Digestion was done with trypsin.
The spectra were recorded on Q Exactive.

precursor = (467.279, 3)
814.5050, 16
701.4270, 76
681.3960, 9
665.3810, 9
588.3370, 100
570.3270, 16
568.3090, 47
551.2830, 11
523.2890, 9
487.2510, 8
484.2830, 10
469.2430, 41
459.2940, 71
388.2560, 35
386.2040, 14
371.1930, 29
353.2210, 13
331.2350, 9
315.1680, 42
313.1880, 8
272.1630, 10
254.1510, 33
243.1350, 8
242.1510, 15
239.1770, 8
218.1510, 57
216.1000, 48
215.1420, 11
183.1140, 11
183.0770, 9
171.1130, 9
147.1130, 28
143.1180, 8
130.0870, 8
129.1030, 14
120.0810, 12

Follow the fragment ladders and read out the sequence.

In neutral form, the 3+ precursor at m/z 467.279 has a mass of 1398.815 Da.

Here is the y series, read from the C-terminus and starting from water plus a proton (19.018):
y1 147.1130: +128.0952 = K
y2 218.1510: +71.0380 = A
y3 331.2350: +113.0840 = L/I
y4 388.2560: +57.0210 = G
y5 459.2940: +71.0380 = A
y6 588.3370: +129.0430 = E
y7 701.4270: +113.0900 = L/I
y8 814.5050: +113.0780 = L/I
Final y -> MH+: 585.32 = an unread stretch

Start at 1.007 (a proton) and follow the b series from the N-terminus:
b2 216.1000: +215.0927 = a gap that could be N + T, or Q + S
b3 315.1680: +99.0680 = V
b4 386.2040: +71.0360 = A
b5 487.2510: +101.0470 = T

From b 487.2510, y 814.5050 and the neutral mass: 99.07 = V

So far the sequence reads [215.0927 Da]VATVLLEAGLAK, with masses in place of the unread parts. Read L as L or I.

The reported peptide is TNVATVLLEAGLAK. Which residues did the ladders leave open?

215.0927 = TN (calculated 215.091)
Calculated mass 1398.808 Da; observed 1398.815 Da.

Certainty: 99%
Peaks accounted for: y1-H2O 129.10, y1-NH3 130.09, int. VA-CO 143.12, y1 147.11, int. VA 171.11, b2 216.10, y2 218.15, int. AGL 242.15, int. LE 243.14, int. VAT-H2O 254.15, int. VAT 272.16, int. AGLA 313.19, b3 315.17, y3 331.24, int. LEAG 371.19, b4 386.20, y4 388.26, y5 459.29, b5-H2O 469.24, b5 487.25, b6-H2O 568.31, y6-H2O 570.33, y6 588.34, b7-H2O 681.40, y7 701.43, y8 814.51